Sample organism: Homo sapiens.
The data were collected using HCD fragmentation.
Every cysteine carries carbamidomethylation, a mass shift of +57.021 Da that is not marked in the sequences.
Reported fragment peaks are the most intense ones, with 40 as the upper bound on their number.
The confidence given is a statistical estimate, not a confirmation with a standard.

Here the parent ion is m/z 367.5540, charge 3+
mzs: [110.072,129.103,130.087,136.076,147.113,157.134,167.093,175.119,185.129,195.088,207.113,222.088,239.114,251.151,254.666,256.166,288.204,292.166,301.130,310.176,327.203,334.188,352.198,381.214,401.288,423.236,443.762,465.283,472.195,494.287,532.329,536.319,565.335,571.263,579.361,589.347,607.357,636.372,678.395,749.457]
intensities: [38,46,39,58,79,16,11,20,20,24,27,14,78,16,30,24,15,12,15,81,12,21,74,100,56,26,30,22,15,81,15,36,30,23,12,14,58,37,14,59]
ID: LTHLAALAYK
Match confidence: very strong
Runners-up: -
Mods: none
Formula: C52H85N13O13
Calculated mass: 1099.6390 Da
Intensity explained: 80%
Cleavages seen: 9 of 9
Source protein: Tigger transposable element-derived protein 5 (TIGD5, Q53EQ6)
Protein positions: 513-522
Species: Homo sapiens
Order not shown by the fragments: none
Matched peaks:
ion	m/z
Imm-H	110.072
y1-H2O	129.103
y1-NH3	130.087
Imm-Y	136.076
y1	147.113
int. LA-CO	157.134
int. LA	185.129
int. TH	239.114
int. HL	251.151
int. LAA	256.166
y2-H2O	292.166
y2	310.176
int. AALA	327.203
b3-H2O	334.188
b3	352.198
y3	381.214
int. THLA	423.236
y8 2+	443.762
b4	465.283
y9 2+	494.287
b5	536.319
y5	565.335
a6	579.361
b6-H2O	589.347
b6	607.357
y6	636.372
y7	749.457